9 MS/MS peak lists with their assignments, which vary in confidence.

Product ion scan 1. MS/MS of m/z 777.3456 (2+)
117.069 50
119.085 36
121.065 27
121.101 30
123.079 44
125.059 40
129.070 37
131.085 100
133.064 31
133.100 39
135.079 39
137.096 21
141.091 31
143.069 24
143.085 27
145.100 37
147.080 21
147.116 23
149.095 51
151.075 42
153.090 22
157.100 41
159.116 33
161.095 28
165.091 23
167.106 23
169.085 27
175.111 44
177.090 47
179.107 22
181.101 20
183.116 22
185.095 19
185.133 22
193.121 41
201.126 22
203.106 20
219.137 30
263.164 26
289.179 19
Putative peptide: no reliable match

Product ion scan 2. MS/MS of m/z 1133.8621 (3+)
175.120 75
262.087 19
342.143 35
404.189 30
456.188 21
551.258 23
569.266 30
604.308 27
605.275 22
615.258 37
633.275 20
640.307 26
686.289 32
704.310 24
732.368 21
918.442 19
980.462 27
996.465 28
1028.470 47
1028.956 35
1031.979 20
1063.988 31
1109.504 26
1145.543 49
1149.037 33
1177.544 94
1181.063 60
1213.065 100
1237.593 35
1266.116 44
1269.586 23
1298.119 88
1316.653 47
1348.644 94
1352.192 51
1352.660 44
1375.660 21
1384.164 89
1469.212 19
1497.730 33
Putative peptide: no confident match

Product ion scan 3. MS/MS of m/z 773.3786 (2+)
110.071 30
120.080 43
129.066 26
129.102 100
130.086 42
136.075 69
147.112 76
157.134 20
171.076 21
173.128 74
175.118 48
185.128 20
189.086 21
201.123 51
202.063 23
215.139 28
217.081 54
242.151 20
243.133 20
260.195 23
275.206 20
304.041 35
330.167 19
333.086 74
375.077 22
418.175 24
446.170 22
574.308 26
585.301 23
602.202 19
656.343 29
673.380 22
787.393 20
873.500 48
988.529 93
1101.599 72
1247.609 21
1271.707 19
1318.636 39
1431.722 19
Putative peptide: none found

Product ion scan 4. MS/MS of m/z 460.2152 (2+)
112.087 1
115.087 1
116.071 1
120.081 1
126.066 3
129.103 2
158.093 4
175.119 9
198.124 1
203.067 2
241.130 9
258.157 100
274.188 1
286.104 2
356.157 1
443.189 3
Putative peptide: unknown

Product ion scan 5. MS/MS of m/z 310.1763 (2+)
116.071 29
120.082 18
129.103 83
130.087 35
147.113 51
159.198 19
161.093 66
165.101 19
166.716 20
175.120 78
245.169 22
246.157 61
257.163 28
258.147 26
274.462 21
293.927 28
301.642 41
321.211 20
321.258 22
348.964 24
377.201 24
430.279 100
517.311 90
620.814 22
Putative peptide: unassigned

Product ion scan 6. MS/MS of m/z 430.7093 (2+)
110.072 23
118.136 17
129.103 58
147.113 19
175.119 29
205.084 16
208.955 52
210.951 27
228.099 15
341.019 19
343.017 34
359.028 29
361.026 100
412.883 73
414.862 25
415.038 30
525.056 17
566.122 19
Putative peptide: no peptide assigned

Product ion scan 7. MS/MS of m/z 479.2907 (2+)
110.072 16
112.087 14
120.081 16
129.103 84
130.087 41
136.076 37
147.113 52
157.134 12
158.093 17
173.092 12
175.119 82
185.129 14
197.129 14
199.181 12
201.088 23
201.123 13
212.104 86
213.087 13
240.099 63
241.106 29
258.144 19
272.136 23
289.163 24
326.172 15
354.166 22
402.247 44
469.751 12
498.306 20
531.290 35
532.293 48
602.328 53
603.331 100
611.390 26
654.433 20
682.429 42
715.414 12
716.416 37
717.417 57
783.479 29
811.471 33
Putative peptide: LRVELAEK
How sure: 80%
Explained peaks:
y1 147.113
b4 498.306
b5 611.390
b6 682.429
b7 811.471
y1-H2O 129.103
y1-NH3 130.087
y2-H2O 258.144
a6 654.433
a7 783.479
imm. R-NH3 112.087

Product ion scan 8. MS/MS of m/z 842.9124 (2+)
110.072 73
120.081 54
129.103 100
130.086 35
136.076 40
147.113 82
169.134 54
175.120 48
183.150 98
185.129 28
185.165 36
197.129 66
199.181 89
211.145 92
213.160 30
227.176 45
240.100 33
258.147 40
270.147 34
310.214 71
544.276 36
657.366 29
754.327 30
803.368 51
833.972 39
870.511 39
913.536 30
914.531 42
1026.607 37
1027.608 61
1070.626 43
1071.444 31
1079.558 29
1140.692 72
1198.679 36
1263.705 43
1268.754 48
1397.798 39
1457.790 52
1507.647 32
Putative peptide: none found

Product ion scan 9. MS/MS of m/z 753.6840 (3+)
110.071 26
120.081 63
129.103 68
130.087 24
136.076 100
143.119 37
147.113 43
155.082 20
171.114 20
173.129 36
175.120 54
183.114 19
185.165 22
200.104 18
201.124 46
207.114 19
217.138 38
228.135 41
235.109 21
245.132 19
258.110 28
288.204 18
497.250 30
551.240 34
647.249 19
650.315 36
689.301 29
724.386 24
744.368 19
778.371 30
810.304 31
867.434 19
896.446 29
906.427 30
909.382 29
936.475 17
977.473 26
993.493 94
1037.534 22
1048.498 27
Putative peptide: no reliable match

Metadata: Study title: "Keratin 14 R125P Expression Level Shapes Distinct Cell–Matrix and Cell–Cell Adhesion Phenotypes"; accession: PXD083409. The material is from Homo sapiens. Recorded for this sample: material: integrin adhesion complexes from keratinocytes; time: 72 h culture; extract: DTBP-crosslinked integrin adhesion complex isolation, in-gel trypsin digestion. Proteins were cut into peptides with trypsin. The data come from Q Exactive HF.